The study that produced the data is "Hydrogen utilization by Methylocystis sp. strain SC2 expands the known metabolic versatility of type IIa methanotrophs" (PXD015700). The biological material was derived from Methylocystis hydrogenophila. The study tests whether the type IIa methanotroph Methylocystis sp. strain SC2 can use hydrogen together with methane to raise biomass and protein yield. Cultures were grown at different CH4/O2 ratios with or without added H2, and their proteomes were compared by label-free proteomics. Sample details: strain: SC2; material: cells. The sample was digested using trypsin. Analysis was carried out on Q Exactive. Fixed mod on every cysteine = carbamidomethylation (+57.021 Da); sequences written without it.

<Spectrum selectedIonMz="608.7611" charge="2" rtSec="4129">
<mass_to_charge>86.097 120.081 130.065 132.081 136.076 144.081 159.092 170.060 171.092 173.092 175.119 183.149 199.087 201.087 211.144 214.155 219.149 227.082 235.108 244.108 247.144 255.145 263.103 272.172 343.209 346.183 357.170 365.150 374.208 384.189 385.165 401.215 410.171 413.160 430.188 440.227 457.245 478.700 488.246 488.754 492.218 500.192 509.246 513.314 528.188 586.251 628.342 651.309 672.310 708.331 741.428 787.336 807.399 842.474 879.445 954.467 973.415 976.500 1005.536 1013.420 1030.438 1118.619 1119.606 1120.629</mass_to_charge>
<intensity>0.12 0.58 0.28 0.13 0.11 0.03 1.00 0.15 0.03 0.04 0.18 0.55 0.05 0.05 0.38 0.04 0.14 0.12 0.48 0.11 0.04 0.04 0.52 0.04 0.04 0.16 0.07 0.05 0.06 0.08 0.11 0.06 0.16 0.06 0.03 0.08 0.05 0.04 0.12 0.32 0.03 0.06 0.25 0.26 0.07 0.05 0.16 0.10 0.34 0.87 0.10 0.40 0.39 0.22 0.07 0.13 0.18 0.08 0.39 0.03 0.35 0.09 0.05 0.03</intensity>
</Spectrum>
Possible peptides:
  WGWDYYGNR, probability 99%
Calculated monoisotopic mass: 1215.5098 Da
Precursor error: -1.7 ppm
Share of listed intensity explained: 29%
Bond coverage: 7 of 8
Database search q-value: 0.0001
Measured neutral mass: 1215.508 Da
Residues the ladder does not order: G7-N8
Fragment ions: 136.076 (imm(Y)) | 159.092 (imm(W)) | 175.119 (y1) | 244.108 (b2) | 346.183 (y3) | 385.165 (y6-H2O++) | 430.188 (b3) | 478.700 (y7-NH3++) | 492.218 (y4-NH3) | 509.246 (y4) | 672.310 (y5) | 787.336 (y6) | 973.415 (y7) | 1013.420 (y8-NH3) | 1030.438 (y8)
Looks chimeric with: PLYTIDGIAPR, 2+, precursor 608.34. Ions: 211.144 (b2) | 272.172 (y2) | 343.209 (y3) | 374.208 (b3) | 513.314 (y5) | 628.342 (y6) | 741.428 (y7) | 842.474 (y8) | 1005.536 (y9) | 1118.619 (y10)